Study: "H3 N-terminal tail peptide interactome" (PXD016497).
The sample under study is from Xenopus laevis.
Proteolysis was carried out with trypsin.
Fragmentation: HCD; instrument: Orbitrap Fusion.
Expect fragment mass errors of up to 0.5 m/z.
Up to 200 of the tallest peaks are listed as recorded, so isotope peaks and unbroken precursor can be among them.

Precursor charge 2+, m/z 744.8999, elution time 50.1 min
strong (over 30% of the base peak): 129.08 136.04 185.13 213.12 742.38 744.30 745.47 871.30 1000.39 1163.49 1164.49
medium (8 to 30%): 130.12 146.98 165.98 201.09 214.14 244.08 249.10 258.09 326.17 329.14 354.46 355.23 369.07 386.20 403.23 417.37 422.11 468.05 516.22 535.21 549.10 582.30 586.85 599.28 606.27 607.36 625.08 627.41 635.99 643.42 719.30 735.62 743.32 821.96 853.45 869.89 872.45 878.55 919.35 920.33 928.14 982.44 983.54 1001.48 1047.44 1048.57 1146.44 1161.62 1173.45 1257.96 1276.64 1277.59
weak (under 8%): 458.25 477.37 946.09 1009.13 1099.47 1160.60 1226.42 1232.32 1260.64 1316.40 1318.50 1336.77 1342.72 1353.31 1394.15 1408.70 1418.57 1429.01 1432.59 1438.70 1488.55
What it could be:
1. VLIYEEPELQQK | 99%
Mods: none | Precursor mass error: -1.3 ppm | Share of listed intensity explained: 51% | Bond coverage: 8 of 11 | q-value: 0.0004 | Source protein: Peptide-N(4)-(N-acetyl-beta-glucosaminyl)asparagine amidase (XELAEV_18031057mg, A0A974HFE3)
Fragment ions: 146.98 y1, 403.23 y3, 516.22 y4, 742.38 y6, 871.30 y7, 1000.39 y8, 1163.49 y9, 582.30 y9++, 1276.64 y10, 213.12 b2, 326.17 b3, 1342.72 b11, 129.08 y1-H2O, 258.09 y2-NH3, 386.20 y3-NH3, 982.44 y8-H2O, 1146.44 y9-NH3, 185.13 a2, 719.30 a6, 136.04 Imm-Y, 743.32 y6 isotope, 872.45 y7 isotope, 983.54 y8-H2O isotope, 1001.48 y8 isotope, 1164.49 y9 isotope, 1277.59 y10 isotope